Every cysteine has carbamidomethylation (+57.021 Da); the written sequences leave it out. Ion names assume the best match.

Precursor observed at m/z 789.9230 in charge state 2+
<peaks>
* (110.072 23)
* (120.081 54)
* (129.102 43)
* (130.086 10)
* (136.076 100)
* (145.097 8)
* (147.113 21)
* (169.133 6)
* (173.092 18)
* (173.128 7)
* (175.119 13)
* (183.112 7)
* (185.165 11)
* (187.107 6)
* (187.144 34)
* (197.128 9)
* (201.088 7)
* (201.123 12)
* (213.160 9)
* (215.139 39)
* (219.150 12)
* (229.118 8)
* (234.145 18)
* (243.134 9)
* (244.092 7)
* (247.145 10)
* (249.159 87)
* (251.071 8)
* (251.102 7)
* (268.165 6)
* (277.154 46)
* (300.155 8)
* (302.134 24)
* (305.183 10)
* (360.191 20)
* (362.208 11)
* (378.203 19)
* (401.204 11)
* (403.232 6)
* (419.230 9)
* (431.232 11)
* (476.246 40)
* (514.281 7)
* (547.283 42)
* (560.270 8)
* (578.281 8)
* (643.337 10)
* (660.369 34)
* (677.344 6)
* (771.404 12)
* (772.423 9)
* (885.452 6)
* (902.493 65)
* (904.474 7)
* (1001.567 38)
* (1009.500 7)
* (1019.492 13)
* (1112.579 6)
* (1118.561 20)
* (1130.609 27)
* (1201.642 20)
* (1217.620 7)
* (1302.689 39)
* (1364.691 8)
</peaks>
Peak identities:
147.113: y1
904.474: y8
1019.492: y9
1118.561: y10
1217.620: y11
1364.691: y12
215.139: b2
362.208: b3
129.102: y1-H2O
130.086: y1-NH3
197.128: b2-H2O
187.144: a2
120.081: F immonium
Top hit: TIFVVDDDATLELK
Match probability: 90%
Alternatives: none found
Mods: none | Observed mass: 1577.831 Da

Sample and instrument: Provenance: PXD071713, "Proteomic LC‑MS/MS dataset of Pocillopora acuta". Organism of origin: Pocillopora acuta. Recorded for this sample: material: whole larvae (pool of 10); time: planula larva. Cleavage enzyme: trypsin. Run on Q Exactive HF, fragmented with HCD.